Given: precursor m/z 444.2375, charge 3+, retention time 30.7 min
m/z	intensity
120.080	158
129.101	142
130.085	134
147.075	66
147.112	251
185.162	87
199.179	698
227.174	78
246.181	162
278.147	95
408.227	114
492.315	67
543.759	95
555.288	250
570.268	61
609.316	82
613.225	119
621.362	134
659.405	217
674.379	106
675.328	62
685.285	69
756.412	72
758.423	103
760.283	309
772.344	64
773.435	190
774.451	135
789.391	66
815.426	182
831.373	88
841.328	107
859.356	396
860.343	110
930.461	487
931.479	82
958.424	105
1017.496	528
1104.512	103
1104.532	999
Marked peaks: 147.112 (y1) | 246.181 (y2) | 492.315 (y4) | 621.362 (y5) | 758.423 (y6) | 815.426 (y7) | 408.227 (y7^2) | 930.461 (y8) | 1017.496 (y9) | 1104.532 (y10) | 609.316 (y11^2) | 227.174 (b2) | 129.101 (y1-18) | 130.085 (y1-17) | 543.759 (y10-18^2) | 555.288 (b6-18) | 199.179 (a2) | 120.080 (imm. F)
Best candidate: LISSDGHEFVVK - 0.99
Mods: none; Chemical formula: C60H95N15O19; Calculated mass: 1329.6929 Da; Precursor mass error: -1.6 ppm; Intensity explained: 63%; Bond coverage: 10 of 11; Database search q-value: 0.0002; From protein: Elongin-C (EloC, Q7JWD6); Precursor neutral mass: 1329.691 Da

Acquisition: The origin of the sample is Drosophila melanogaster. Sample details: strain: S2 cells; material: nuclear extract; extract: immunoprecipitation eluate. For digestion, trypsin was used. MS/MS acquired on Orbitrap Fusion Lumos.